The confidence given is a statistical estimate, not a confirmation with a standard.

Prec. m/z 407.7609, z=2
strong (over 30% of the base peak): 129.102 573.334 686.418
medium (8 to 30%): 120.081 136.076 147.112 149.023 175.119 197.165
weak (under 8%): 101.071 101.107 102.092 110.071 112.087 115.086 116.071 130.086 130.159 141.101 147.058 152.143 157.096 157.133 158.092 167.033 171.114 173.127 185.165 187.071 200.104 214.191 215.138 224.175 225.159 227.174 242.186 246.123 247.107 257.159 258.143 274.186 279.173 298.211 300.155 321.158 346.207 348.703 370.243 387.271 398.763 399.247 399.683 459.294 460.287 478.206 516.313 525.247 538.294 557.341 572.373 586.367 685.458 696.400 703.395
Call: KIGELVR
Confidence in the match: very strong, 99%
Modifications: none
Molecular formula: C36H67N11O10
Precursor error: +0.0 ppm
Matched intensity: 45%
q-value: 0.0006
Species: Homo sapiens
Neutral mass: 813.507 Da
Identified fragments:
- 573.334: y5
- 686.418: y6
- 175.119: y1
- 387.271: y3
- 300.155: internal-IGE
- 101.107: a1
- 257.159: y2-NH3
- 399.247: parent-NH3 2+
- 224.175: b2-H2O
- 225.159: b2-NH3
- 158.092: y1-NH3
- 516.313: y4
- 242.186: b2
- 187.071: internal-GE
- 112.087: immonium R-NH3
- 370.243: y3-NH3
- 274.186: y2
- 171.114: internal-IG
- 214.191: a2

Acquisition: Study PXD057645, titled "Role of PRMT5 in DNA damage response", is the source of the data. The sample was taken from Homo sapiens. The sample: treatment: untreated. Proteolysis was carried out with trypsin. Spectra were acquired by HCD fragmentation; the instrument was Orbitrap Exploris 240.